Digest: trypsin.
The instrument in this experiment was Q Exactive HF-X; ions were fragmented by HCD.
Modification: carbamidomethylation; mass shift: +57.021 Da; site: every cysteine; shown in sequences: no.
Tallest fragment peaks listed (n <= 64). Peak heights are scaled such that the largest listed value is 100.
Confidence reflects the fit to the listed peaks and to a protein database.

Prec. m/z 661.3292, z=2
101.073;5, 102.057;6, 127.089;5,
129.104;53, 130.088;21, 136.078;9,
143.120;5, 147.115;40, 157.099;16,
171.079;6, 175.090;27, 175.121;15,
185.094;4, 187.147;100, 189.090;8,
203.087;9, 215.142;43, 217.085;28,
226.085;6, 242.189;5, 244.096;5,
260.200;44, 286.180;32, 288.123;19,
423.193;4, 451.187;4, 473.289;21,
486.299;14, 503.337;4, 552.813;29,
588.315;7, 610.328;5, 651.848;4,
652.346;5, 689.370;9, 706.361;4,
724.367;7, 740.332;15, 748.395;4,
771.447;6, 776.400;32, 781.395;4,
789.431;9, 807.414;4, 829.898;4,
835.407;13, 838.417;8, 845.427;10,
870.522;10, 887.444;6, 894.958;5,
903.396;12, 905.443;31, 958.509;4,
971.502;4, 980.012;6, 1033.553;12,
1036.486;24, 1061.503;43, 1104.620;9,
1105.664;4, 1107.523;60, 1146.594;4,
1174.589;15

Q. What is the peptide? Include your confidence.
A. TIAMESTDGLQR [90%]

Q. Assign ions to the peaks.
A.
y1 175.121
y4 473.289
y5 588.315
y6 689.370
y7 776.400
y8 905.443
y9 1036.486
y10 1107.523
b2 215.142
b3 286.180
a2 187.147
imm(Q) 101.073
imm(E) 102.057

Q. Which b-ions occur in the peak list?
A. b2 and b3.